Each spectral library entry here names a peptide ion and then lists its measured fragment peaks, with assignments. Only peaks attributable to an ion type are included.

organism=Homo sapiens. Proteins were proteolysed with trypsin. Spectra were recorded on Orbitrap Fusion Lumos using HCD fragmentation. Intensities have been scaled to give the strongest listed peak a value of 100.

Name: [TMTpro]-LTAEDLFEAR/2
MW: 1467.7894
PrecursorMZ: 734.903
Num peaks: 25
120.081 12 F immonium
158.092 7 y1-NH3
175.119 31 y1
229.130 9 y2-NH3
246.156 66 y2
277.118 6 internal-FE
305.214 10 whole tag
375.199 5 y3
390.304 13 a1
418.299 33 b1
519.347 11 b2
522.267 8 y4
590.383 9 b3
635.351 100 y5
719.426 11 b4
725.896 6 precursor-H2O++
750.378 20 y6
834.454 62 b5
879.421 6 y7
947.537 30 b6
950.457 11 y8
1051.505 38 y9
1066.611 3 a7
1094.606 17 b7
1223.649 15 b8
Assignment confidence: 0.99

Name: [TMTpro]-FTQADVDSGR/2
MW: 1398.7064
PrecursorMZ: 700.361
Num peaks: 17
158.092 7 y1-NH3
175.119 16 y1
302.146 7 y3-NH3
305.214 8 whole tag
319.172 100 y3
417.172 6 y4-NH3
424.288 7 a1
452.283 17 b1
533.267 55 y5
553.330 8 b2
681.390 9 b3
691.355 8 precursor-H2O++
719.331 6 y7
867.453 38 b5
948.437 15 y9
966.520 6 b6
1081.548 25 b7
Assignment confidence: 0.99

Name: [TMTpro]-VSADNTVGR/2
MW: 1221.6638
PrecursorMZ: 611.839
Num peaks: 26
158.092 6 y1-NH3
175.119 19 y1
215.114 8 y2-NH3
232.140 7 y2
305.214 6 whole tag
314.182 5 y3-NH3
331.209 5 y3
376.288 10 a1
404.283 24 b1
432.257 6 y4
491.316 5 b2
529.273 8 y5-NH3
546.299 100 y5
562.352 6 b3
602.835 10 precursor-H2O++
603.329 4 precursor-NH3++
644.301 3 y6-NH3
661.326 4 y6
677.380 40 b4
732.364 6 y7
791.422 16 b5
819.396 26 y8
864.473 3 a6
874.460 7 b6-H2O
892.470 20 b6
991.534 5 b7
Assignment confidence: 0.99

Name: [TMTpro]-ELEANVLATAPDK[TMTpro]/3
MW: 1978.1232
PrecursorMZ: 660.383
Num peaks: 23
186.087 12 internal-AN
284.124 2 internal-APD
305.214 5 whole tag
315.130 2 internal-EAN
332.204 19 y3++
367.722 2 y4++
434.257 8 b1
451.320 32 y1
547.342 13 b2
566.347 14 y2
663.400 100 y3
676.384 41 b3
734.437 9 y4
747.421 24 b4
833.469 3 a5
835.484 8 y5
861.463 91 b5
906.521 5 y6
932.536 4 a6
943.509 2 b6-NH3
960.531 41 b6
1073.615 6 b7
1144.653 3 b8
Assignment confidence: 0.99